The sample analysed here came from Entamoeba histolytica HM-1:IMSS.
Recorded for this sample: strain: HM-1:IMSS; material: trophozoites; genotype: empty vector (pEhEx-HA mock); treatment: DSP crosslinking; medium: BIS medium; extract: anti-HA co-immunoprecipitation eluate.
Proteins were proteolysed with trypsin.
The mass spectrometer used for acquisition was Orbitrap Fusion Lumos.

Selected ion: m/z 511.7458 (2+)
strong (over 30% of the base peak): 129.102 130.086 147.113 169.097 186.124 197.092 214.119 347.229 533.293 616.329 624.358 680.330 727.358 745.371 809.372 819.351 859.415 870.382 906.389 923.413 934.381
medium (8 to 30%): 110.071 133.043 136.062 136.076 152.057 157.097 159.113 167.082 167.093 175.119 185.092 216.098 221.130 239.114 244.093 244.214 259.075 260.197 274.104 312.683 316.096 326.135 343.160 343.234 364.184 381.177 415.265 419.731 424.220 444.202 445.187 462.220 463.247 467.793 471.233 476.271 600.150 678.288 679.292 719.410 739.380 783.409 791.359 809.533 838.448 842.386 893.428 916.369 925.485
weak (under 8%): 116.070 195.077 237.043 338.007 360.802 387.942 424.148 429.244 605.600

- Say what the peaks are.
  y1 (147.113) | y2 (260.197) | y3 (347.229) | y4 (476.271) | y5 (533.293) | y6 (680.330) | y7 (809.372) | y8 (923.413) | b2 (214.119) | b3 (343.160) | y1-H2O (129.102) | y1-NH3 (130.086) | y6-CH4SO (616.329) | y7-CH4SO (745.371) | y7-H2O (791.359) | y8-CH4SO (859.415) | y8-NH3 (906.389) | b2-NH3 (197.092) | b3-NH3 (326.135) | a2 (186.124) | int(GES) (274.104)

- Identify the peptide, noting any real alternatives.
  VNEM[Oxidation]GESLK (0.99)

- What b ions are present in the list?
  b2 and b3.

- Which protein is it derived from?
  TLDc domain-containing protein (EHI_112820, C4M9M1), residues 18 to 26.

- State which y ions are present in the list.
  y1, y2, y3, y4, y5, y6, y7 and y8.

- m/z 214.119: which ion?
  m/z 214.119 is assigned as b2, that is, the first 2 residues (VN), charge 1+.